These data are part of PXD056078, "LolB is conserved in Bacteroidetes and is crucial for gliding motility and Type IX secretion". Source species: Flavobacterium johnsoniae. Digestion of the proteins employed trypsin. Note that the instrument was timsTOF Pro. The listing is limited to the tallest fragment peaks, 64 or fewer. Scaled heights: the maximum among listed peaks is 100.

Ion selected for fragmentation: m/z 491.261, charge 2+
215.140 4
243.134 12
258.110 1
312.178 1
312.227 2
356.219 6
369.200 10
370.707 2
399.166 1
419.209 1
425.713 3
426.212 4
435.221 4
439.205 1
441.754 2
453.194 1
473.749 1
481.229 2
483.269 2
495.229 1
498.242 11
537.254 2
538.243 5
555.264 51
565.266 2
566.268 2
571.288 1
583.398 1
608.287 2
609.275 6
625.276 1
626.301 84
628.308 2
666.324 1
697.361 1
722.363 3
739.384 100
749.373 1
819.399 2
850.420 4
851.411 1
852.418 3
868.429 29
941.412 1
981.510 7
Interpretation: LELAGEGHR (0.99)
Chemical formula: C41H68N14O14; Cleavages seen: 7 of 8; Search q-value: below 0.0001; Observed mass: 980.507 Da; Order taken from the database: H8-R9
Annotated peaks: 739.384 [y7]; 626.301 [y6]; 555.264 [y5]; 868.429 [y8]; 243.134 [b2]; 498.242 [y4]; 369.200 [y3]; 981.510 [precursor]; 356.219 [b3]; 609.275 [y6-NH3]; 538.243 [y5-NH3]; 850.420 [y8-H2O]; 215.140 [a2]; 722.363 [y7-NH3]; 425.713 [y8-H2O^2]; 608.287 [y6-H2O]; 537.254 [y5-H2O]; 258.110 [int AGE]; 312.178 [y2]